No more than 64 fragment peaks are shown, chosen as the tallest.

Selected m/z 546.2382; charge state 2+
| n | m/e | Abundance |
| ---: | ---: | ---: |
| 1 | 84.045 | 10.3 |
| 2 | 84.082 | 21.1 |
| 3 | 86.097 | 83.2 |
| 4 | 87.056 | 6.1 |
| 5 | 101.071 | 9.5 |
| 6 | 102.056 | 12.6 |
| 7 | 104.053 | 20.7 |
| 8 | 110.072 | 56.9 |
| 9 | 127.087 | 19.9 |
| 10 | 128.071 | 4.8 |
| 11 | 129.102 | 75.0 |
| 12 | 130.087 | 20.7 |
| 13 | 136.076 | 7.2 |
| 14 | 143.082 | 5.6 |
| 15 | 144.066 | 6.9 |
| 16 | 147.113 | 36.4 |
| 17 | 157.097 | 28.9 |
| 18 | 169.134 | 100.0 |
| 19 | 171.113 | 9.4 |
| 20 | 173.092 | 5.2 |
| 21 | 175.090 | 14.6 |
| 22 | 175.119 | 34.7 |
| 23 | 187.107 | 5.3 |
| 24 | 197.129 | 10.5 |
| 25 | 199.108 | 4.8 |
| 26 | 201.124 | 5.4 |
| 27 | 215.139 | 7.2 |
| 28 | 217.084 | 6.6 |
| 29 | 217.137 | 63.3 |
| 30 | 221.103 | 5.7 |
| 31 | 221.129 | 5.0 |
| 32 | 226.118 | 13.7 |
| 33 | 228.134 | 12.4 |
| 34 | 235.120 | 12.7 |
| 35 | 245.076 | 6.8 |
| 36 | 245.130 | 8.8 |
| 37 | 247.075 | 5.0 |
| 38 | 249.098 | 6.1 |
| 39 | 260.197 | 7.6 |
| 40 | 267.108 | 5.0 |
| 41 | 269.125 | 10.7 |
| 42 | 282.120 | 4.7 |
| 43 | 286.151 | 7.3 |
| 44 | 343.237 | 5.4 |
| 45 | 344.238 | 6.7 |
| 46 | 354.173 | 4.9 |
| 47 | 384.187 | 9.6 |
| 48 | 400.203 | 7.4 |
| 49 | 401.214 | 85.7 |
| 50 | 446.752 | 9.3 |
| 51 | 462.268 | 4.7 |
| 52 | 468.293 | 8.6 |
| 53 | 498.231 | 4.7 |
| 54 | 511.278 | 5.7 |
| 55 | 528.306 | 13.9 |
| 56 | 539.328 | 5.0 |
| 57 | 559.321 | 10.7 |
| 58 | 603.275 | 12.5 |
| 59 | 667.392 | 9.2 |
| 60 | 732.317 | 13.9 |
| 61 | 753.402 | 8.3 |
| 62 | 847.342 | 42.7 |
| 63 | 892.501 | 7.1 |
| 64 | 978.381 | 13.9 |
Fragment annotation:
175.119	y(1) +R
401.214	y(3) +PE
603.275	y(5) +SD
732.317	y(6) +E
847.342	y(7) +D
978.381	y(8) +M
245.130	b(2) +LM
286.151	y(2)-H2O
384.187	y(3)-NH3
498.231	y(4)-H2O
217.137	a(2)
84.045	imm E-H2O
86.097	imm L/I
102.056	imm E
104.053	imm M
First choice: LMDESDPER [confident]
Modified residues: none
Formula: C43H70N12O19S
Error: +1.6 ppm
Matched intensity: 39%
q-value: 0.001
From protein: PAT complex subunit CCDC47 (ccdc-47, Q23382)
Taxon: Caenorhabditis elegans

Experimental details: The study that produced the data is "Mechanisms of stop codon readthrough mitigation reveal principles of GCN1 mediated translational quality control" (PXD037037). Organisms in this study: Caenorhabditis elegans and Homo sapiens. Protein cleavage by trypsin. The spectra come from Q Exactive HF, and fragmentation was by HCD.